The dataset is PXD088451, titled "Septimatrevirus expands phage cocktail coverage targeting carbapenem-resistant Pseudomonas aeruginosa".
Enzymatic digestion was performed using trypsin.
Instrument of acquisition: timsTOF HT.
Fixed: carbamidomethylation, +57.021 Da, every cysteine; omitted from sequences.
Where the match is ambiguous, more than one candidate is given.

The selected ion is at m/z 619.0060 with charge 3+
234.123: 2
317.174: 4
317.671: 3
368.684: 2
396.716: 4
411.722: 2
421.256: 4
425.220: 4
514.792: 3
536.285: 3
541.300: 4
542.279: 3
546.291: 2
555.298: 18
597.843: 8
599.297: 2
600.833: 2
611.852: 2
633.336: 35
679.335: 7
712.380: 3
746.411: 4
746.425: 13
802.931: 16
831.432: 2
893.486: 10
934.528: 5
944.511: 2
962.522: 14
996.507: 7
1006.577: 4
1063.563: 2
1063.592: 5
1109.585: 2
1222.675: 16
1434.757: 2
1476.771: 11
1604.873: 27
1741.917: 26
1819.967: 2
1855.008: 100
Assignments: y3 +VFR = 421.256 | y4 +D = 536.285 | y5 +P = 633.336 | y5++ = 317.174 | y6 +I = 746.425 | y7 +F = 893.486 | y8 +L = 1006.577 | y9 +G = 1063.592 | y10++ +H = 600.833 | y12 +FE = 1476.771 | y13 +K = 1604.873 | y13++ = 802.931 | y14 +H = 1741.917 | b6++ = 396.716 | b7++ +G = 425.220 | b8 +L = 962.522 | b9 +F = 1109.585 | b9++ = 555.298 | b10 +I = 1222.675 | b10++ = 611.852 | b12 +PD = 1434.757 | b7-H2O = 831.432 | b8-H2O = 944.511 | b9-H2O++ = 546.291 | a8 = 934.528 | precursor = 1855.008
Proposed peptide: IHKFEHGLFIPDVFR [very high]
Elemental formula: C90H131N23O20; Monoisotopic mass: 1853.9941 Da; Precursor error: +1.1 ppm; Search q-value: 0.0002; Order not shown by the fragments: F4-E5, V13-R15